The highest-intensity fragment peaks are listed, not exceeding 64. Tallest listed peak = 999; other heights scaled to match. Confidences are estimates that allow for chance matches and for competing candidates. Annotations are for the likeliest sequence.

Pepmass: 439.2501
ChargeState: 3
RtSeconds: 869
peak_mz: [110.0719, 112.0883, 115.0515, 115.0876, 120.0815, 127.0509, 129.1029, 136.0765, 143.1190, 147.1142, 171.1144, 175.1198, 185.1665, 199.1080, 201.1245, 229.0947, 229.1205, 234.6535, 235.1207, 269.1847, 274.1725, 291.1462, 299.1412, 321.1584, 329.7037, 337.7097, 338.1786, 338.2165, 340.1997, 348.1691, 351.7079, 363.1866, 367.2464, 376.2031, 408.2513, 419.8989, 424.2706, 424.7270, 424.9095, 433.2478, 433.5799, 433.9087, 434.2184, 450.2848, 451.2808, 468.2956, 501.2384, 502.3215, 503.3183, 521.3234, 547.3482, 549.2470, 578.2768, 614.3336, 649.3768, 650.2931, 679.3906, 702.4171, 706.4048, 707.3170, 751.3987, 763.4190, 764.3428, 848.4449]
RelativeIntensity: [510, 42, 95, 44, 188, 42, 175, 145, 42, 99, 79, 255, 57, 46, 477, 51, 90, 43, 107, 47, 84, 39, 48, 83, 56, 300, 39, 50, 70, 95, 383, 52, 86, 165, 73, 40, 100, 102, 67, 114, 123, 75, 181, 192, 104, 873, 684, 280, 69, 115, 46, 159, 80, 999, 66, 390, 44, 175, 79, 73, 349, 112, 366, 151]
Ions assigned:
* 175.1198 = y1
* 338.1786 = y2
* 614.3336 = y4
* 751.3987 = y5
* 376.2031 = y5++
* 848.4449 = y6
* 424.7270 = y6++
* 367.2464 = b3
* 468.2956 = b4
* 234.6535 = b4++
* 702.4171 = b6
* 351.7079 = b6++
* 408.2513 = b7++
* 321.1584 = y2-NH3
* 450.2848 = b4-H2O
* 274.1725 = b5-H2O++
* 433.2478 = parent-H2O+++
* 433.5799 = parent-NH3+++
* 171.1144 = TP-CO internal
* 199.1080 = TP internal
* 235.1207 = PH internal
* 110.0719 = immonium H
* 112.0883 = immonium R-NH3
* 136.0765 = immonium Y
Candidates: {"RPLTPHLYYR": "very high"}
PTMs: none; Molecular formula: C62H94N18O14; Precursor error: +6.7 ppm; Share of listed intensity explained: 50%; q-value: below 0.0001; Protein match: Radical SAM protein (C3Y92_18835, A0A4P6HPF7); Protein positions: 4-13; Residues whose order the peaks leave open: R1-L3

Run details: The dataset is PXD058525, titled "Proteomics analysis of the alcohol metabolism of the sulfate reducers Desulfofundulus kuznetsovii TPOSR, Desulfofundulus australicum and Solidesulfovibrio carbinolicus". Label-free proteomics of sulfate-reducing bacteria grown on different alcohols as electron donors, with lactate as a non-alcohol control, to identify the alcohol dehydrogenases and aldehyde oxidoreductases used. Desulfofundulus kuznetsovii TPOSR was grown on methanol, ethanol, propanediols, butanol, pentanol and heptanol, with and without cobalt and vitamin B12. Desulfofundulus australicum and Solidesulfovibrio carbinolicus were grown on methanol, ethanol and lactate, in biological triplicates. Recorded for this sample: material: cells; genotype: wild type; treatment: electron donor: ethanol; dose: 20 mM; medium: sulfate basal medium with cobalt and vitamin B12; time: mid-exponential phase. The peptides come from proteins digested with trypsin. Note that the data were acquired on Orbitrap Exploris 480 with HCD fragmentation.